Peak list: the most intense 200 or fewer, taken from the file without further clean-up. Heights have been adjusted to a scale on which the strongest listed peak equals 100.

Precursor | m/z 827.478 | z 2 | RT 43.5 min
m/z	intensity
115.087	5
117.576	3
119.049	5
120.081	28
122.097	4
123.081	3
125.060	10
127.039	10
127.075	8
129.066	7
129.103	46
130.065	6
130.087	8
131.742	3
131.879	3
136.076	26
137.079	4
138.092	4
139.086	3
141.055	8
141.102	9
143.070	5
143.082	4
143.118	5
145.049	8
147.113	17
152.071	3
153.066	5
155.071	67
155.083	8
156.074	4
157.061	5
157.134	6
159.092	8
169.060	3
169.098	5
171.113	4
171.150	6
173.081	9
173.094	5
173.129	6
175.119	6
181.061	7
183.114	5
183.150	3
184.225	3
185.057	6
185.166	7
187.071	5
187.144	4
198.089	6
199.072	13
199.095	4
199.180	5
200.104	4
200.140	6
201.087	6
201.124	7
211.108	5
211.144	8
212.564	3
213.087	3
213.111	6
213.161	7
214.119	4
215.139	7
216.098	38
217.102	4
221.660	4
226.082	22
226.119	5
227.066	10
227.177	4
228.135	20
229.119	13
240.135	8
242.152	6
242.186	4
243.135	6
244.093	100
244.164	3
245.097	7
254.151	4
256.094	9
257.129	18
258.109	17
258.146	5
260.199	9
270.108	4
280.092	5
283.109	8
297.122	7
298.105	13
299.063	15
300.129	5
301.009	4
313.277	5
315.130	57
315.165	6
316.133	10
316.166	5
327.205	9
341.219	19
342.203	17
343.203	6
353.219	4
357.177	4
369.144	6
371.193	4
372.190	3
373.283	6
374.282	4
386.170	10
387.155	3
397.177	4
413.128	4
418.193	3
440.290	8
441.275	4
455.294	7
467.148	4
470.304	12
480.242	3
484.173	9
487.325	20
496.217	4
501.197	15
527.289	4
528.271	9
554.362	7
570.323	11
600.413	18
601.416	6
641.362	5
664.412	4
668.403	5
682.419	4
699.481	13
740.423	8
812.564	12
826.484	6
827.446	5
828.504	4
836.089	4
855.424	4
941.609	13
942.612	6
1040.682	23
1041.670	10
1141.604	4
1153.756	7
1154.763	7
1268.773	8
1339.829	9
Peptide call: NEAADIVELVLNLLK 99%
Matched intensity: 45%; Backbone bonds with an ion: 13 of 14; Neutral mass: 1652.941 Da
What each peak is: {"129.103": "y1-H2O", "130.087": "y1-NH3", "147.113": "y1", "216.098": "a2", "217.102": "a2 M+1", "226.082": "b2-H2O", "227.066": "b2-NH3", "242.186": "y2-H2O", "244.093": "b2", "245.097": "b2 M+1", "258.109": "internal-AAD", "260.199": "y2", "297.122": "b3-H2O", "298.105": "b3-NH3", "315.130": "b3", "316.133": "b3 M+1", "327.205": "internal-VLN", "341.219": "internal-LNL", "342.203": "internal-IVE", "369.144": "b4-NH3", "371.193": "internal-AADI", "373.283": "y3", "386.170": "b4", "387.155": "internal-EAAD", "440.290": "internal-LVLN", "441.275": "internal-VELV", "470.304": "y4-NH3", "484.173": "b5-NH3", "487.325": "y4", "501.197": "b5", "600.413": "y5", "601.416": "y5 M+1", "699.481": "y6", "812.564": "y7", "941.609": "y8", "942.612": "y8 M+1", "1040.682": "y9", "1153.756": "y10", "1154.763": "y10 M+1", "1339.829": "y12"}

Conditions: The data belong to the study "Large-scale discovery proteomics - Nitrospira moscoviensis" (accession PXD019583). Taxon: Nitrospira moscoviensis. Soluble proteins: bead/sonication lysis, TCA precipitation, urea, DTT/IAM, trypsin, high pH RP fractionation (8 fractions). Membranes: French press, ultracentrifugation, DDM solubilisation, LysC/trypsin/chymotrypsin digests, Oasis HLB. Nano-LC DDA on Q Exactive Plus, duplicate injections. Experimental condition: strain: M-1; genome: NZ_CP011801.1; material: cells; medium: NOB mineral salts medium with nitrite; setting: membrane bioreactor, steady state; extract: membrane protein fraction (DDM solubilised). Peptides were generated by digestion with trypsin.